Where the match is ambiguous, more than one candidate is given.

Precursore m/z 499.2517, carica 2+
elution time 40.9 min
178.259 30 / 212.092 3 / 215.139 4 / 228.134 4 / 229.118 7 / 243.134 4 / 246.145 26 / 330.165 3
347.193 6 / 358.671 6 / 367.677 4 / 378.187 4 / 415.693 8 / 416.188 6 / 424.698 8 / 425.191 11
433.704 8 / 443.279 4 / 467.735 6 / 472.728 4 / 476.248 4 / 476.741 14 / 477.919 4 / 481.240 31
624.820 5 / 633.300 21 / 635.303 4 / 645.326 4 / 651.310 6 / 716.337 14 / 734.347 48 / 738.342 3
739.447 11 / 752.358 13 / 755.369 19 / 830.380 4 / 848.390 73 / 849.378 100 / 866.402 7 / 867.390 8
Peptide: ELGDHVTNL
Reliability: very strong, 99%
Modified residues: none
Calculated monoisotopic mass: 996.4876 Da
Precursor error: +1.2 ppm
Bonds covered: 4 of 8
Measured neutral mass: 996.489 Da
Fragment assignments:
- 215.14: a2
- 228.13: y2-18
- 229.12: y2-17
- 243.13: b2
- 246.15: y2
- 330.17: y3-17
- 347.19: y3
- 367.68: b7-18(2+)
- 378.19: y7(2+)
- 424.70: b8-18(2+)
- 425.19: b8-17(2+)
- 433.70: b8(2+)
- 633.30: b6-18
- 651.31: b6
- 734.35: b7-18
- 738.34: y7-17
- 752.36: b7
- 755.37: y7
- 848.39: b8-18
- 849.38: b8-17
- 866.40: b8

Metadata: The biological material was derived from Homo sapiens. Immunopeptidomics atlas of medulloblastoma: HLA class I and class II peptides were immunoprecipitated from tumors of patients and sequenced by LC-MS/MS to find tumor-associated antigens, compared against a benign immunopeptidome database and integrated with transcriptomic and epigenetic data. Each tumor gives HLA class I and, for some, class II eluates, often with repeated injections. Sample details: material: brain tumor tissue; clinical group: medulloblastoma; extract: HLA class I immunoprecipitation (W6/32). The workflow contained no protease digestion step. Fragment spectra were generated by CID and measured on Orbitrap Fusion Lumos.